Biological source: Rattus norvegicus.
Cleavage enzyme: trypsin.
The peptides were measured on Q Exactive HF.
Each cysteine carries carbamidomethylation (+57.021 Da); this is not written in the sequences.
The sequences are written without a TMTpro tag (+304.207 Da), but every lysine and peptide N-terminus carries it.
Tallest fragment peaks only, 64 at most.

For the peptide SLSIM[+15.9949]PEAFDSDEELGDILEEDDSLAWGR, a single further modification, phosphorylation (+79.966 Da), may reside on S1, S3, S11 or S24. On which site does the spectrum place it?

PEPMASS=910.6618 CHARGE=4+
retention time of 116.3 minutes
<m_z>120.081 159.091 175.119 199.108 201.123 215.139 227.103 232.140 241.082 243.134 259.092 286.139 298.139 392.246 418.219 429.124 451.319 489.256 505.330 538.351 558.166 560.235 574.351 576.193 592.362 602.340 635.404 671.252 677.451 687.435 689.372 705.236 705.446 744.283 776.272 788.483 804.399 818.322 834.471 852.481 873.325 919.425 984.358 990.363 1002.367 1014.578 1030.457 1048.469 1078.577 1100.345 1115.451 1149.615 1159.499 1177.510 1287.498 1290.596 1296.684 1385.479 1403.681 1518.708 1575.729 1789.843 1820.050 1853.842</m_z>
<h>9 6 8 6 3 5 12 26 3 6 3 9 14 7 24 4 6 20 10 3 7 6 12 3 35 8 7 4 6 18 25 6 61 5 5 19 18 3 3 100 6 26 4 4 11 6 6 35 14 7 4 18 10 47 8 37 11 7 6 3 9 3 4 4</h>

Result: site S11, SLSIM[+15.9949]PEAFDS[+79.9663]DEELGDILEEDDSLAWGR. Take b3 at 592.362, b4 at 705.446 and b5 at 852.481: this evidence fits S11 and not S3. Placement on S11 fits b3 at 592.362, b4 at 705.446 and b5 at 852.481; placement on S1 does not. y9 at 1048.469, y10 at 1177.510 and y11 at 1290.596: consistent with S11, not with S24.

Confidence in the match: 0.99
Fragment assignments: 852.48: b5, 705.45: b4, 1177.51: y10, 1290.60: y11, 592.36: b3, 1048.47: y9, 232.14: y2, 919.43: y8, 689.37: y6, 418.22: y3, 489.26: y4, 788.48: b5-CH4SO, 687.44: b4-H2O, 804.40: y7, 1149.62: b8, 298.14: int. PEA, 1078.58: b7, 227.10: int. PE, 574.35: b3-H2O, 1296.68: b9, 505.33: b2, 1159.50: y10-H2O, 1575.73: y14, 286.14: int. LGD, 120.08: imm(F), 175.12: y1, 602.34: y5, 392.25: b1, 159.09: imm(W), 1403.68: y12, 243.13: int. EL, 677.45: a4, 1014.58: b7-CH4SO, 199.11: int. PE-CO, 560.24: int. PEAFD, 1030.46: y9-H2O, 215.14: int. EL-CO, 1853.84: b14-H3PO4, 201.12: int. LS, 241.08: int. EE-H2O, 259.09: int. EE, 1518.71: y13, 834.47: b5-H2O